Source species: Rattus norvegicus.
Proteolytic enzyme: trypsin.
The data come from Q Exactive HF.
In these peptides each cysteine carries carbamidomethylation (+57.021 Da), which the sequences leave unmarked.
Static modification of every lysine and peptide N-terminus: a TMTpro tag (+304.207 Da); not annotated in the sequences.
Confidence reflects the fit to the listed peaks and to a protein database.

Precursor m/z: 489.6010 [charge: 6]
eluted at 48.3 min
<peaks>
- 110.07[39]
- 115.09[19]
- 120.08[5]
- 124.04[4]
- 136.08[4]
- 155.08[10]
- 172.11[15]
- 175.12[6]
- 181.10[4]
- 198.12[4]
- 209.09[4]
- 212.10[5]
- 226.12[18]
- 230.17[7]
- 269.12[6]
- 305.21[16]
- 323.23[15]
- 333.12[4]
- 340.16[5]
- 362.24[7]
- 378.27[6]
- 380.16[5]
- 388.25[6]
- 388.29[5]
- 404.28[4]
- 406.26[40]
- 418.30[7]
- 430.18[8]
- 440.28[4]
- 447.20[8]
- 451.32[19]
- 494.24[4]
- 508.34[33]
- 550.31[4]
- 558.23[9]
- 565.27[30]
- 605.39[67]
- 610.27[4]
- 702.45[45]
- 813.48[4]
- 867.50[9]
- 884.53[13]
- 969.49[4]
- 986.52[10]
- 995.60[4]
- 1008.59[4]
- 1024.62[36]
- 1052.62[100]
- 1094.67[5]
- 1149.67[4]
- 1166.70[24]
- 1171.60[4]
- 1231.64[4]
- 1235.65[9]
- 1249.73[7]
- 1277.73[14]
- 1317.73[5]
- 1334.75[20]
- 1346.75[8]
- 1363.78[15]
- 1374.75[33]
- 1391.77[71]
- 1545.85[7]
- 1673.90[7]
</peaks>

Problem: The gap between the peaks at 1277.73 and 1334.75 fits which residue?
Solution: The gap is 57.02, which matches glycine (G), residue mass 57.02.

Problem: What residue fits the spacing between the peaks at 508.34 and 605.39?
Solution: The spacing of 97.05 matches proline (P), whose residue mass is 97.05.

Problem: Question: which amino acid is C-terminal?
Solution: It is lysine (K).

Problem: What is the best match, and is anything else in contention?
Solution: TPPQRPAPQGGPGQPQGM[Oxidation]QPPGK
Match probability: 99%

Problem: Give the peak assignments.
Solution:
ion	m/z
y1	451.32
y2	508.34
y3	605.39
y4	702.45
b1	406.26
b5	884.53
b7	1052.62
b8	1149.67
b9	1277.73
b10	1334.75
b11	1391.77
b13	1545.85
b14	1673.90
y5-NH3	813.48
b5-NH3	867.50
b10-NH3	1317.73
b11-NH3	1374.75
a1	378.27
a7	1024.62
a9	1249.73
a11	1363.78
internal GP	155.08
internal PQ-CO	198.12
internal GGP	212.10
internal PQ	226.12
internal GGPG	269.12
internal QGM[Oxidation]	333.12
internal PQGG	340.16
internal PQGM[Oxidation]	430.18
internal PQGGPG	494.24
internal PQRPA	550.31
internal PQGM[Oxidation]Q	558.23
internal PGQPQG	565.27
whole tag	305.21

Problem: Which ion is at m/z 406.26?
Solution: At m/z 406.26: b1, corresponding to the first residue (T), charge 1+.

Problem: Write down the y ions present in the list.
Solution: y1, y2, y3 and y4.